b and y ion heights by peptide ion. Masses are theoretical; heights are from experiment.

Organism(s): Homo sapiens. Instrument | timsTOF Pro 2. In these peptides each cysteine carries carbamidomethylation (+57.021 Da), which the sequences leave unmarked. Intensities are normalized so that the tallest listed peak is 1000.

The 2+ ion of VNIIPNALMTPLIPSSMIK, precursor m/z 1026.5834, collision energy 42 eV
'327.203' '1000' <b3>
'440.287' '919' <b4>
'662.354' '697' <y6>
'835.504' '475' <b8>
'1067.592' '515' <b10>
'1612.880' '222' <y15>

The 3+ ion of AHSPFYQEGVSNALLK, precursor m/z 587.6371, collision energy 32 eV
'260.197' '257' <y2>
'296.135' '216' <b3>
'373.281' '221' <y3>
'444.318' '216' <y4>
'540.257' '1000' <b5>
'558.361' '234' <y5>
'645.393' '194' <y6>
'694.815' '432' <b13++>
'703.320' '297' <b6>
'744.461' '275' <y7>
'801.483' '203' <y8>
'831.378' '185' <b7>
'930.525' '257' <y9>
'960.421' '189' <b8>
'1058.584' '41' <y10>

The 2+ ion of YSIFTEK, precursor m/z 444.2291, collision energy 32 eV
'276.155' '526' <y2>
'377.203' '1000' <y3>
'524.271' '229' <y4>
'637.356' '480' <y5>
'724.388' '543' <y6>

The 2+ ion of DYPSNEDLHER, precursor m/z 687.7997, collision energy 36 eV
'304.162' '178' <y2>
'441.220' '808' <y3>
'554.305' '301' <y4>
'669.331' '274' <y5>
'798.374' '616' <y6>
'912.417' '1000' <y7>
'999.449' '822' <y8>
'1096.502' '466' <y9>

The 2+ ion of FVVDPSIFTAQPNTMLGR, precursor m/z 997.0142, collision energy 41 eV
'346.213' '906' <b3>
'577.313' '906' <y5>
'788.408' '773' <y7>
'905.477' '679' <b8>
'916.467' '415' <y8>
'987.504' '472' <y9>
'1006.524' '698' <b9>
'1077.562' '773' <b10>
'1088.552' '170' <y10>
'1205.620' '660' <b11>
'1235.620' '1000' <y11>
'1532.789' '434' <y14>

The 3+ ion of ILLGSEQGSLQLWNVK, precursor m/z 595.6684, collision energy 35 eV
'360.224' '964' <y3>
'397.281' '679' <b4>
'546.303' '690' <y4>
'613.356' '667' <b6>
'659.388' '631' <y5>
'694.862' '1000' <y12++>
'741.414' '226' <b7>
'787.446' '536' <y6>
'885.468' '607' <b9>
'1044.584' '250' <y9>
'1172.642' '345' <y10>

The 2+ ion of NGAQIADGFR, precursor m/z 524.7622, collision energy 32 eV
'243.109' '1000' <b3>
'371.167' '455' <b4>
'379.209' '656' <y3>
'494.236' '636' <y4>
'565.273' '812' <y5>
'678.357' '675' <y6>
'806.416' '273' <y7>
'877.453' '240' <y8>
'934.474' '292' <y9>

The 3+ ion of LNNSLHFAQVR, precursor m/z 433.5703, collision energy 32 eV
'402.246' '540' <y3>
'473.283' '518' <y4>
'620.352' '1000' <y5>
'757.410' '467' <y6>
'870.494' '328' <y7>
'957.526' '358' <y8>

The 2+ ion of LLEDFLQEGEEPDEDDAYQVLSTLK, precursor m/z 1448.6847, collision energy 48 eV
'448.277' '707' <y4>
'561.361' '980' <y5>
'618.313' '849' <b5>
'660.429' '323' <y6>
'731.397' '1000' <b6>
'788.488' '495' <y7>
'951.551' '273' <y8>
'988.499' '263' <b8>
'1045.520' '384' <b9>
'1137.615' '535' <y10>
'1303.605' '101' <b11>
'1515.685' '273' <b13>

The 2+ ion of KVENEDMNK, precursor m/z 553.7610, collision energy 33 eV
'261.156' '772' <y2>
'600.299' '1000' <b5>
'715.326' '886' <b6>
'750.309' '620' <y6>
'846.366' '329' <b7>
'879.351' '874' <y7>
'960.409' '481' <b8>
'978.420' '583' <y8>

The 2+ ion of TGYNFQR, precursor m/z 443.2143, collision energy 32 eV
'303.178' '920' <y2>
'450.246' '989' <y3>
'564.289' '955' <y4>
'727.352' '795' <y5>
'784.374' '1000' <y6>

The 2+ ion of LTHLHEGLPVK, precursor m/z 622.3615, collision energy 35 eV
'602.341' '194' <b5>
'731.383' '394' <b6>
'779.441' '56' <y7>
'892.525' '238' <y8>
'901.489' '1000' <b8>
'1097.610' '306' <b10>